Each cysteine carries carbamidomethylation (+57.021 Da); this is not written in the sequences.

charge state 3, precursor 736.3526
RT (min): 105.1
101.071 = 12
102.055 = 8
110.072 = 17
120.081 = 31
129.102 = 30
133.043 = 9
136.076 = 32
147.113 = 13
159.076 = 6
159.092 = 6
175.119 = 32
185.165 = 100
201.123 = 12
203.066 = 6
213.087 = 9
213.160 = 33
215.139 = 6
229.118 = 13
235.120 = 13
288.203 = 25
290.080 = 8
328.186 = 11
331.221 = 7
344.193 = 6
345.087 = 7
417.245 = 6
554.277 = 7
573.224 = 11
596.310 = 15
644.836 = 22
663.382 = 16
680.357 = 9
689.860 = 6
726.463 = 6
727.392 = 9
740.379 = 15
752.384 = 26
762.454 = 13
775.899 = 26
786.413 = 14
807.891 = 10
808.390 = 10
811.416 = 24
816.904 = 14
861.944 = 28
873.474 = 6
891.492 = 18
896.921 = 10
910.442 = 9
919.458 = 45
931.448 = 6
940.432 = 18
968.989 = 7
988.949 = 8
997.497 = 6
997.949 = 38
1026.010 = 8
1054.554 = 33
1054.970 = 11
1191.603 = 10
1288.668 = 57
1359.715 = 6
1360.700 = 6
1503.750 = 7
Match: VLDSCEGSAPHYEVFVELR - 99%
Modified residues: only the fixed ones; Elemental formula: C97H147N25O32S; Theoretical neutral mass: 2206.0365 Da; Error: -0.2 ppm; Intensity explained: 66%; Cleavages seen: 15 of 18; From protein: GH3 domain-containing protein (Ghdc, Q99J23); Protein positions: 429-447; Taxon: Mus musculus; Neutral mass: 2206.036 Da
Peak assignments: 175.119 = y1, 288.203 = y2, 417.245 = y3, 663.382 = y5, 762.454 = y6, 891.492 = y7, 1054.554 = y8, 596.310 = y9^2+, 1288.668 = y10, 644.836 = y10^2+, 1359.715 = y11, 680.357 = y11^2+, 1503.750 = y13, 752.384 = y13^2+, 816.904 = y14^2+, 896.921 = y15^2+, 940.432 = y16^2+, 997.949 = y17^2+, 213.160 = b2, 328.186 = b3, 873.474 = y7-18, 807.891 = y14-18^2+, 808.390 = y14-17^2+, 988.949 = y17-18^2+, 185.165 = a2, 159.076 = SA internal, 201.123 = LD-28 internal, 203.066 = DS internal, 229.118 = LD internal, 235.120 = PH internal, 290.080 = CE internal, 102.055 = E immonium, 110.072 = H immonium, 120.081 = F immonium, 133.043 = C(cam) immonium, 136.076 = Y immonium

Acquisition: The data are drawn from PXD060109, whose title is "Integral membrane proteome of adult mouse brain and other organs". The sample is from Mus musculus. The sample: genotype: wild type; material: intestine; extract: integral membrane fraction (carbonate-extracted); time: adult. Digested with trypsin.